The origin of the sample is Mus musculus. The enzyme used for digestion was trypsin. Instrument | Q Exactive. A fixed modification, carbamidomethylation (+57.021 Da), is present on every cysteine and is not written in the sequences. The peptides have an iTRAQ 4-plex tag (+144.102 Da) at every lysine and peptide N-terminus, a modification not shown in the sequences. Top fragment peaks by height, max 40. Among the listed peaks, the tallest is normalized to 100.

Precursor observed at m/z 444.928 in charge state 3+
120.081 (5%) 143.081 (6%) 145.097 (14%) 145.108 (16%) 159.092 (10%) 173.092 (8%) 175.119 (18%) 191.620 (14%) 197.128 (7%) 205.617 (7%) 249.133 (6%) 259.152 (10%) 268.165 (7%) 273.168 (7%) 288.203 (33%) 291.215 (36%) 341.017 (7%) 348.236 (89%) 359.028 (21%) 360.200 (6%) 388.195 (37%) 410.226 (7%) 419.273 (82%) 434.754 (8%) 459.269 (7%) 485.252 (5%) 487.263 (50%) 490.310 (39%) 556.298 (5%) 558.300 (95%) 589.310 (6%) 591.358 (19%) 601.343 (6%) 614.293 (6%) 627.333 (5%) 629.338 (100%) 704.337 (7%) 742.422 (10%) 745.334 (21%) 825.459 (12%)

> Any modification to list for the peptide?
No, there is none to report.

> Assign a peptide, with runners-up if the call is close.
NEVAALTAAGK [0.99]

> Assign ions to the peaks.
b5 (629.338); b4 (558.300); y2 (348.236); y3 (419.273); b3 (487.263); y4 (490.310); b2 (388.195); y1 (291.215); y5 (591.358); cleaved tag (145.108); int. TA-28 (145.097); b7-18 (825.459); b6 (742.422); b1 (259.152); int. TA (173.092); a3 (459.269); a5 (601.343); int. AA (143.081); a2 (360.200)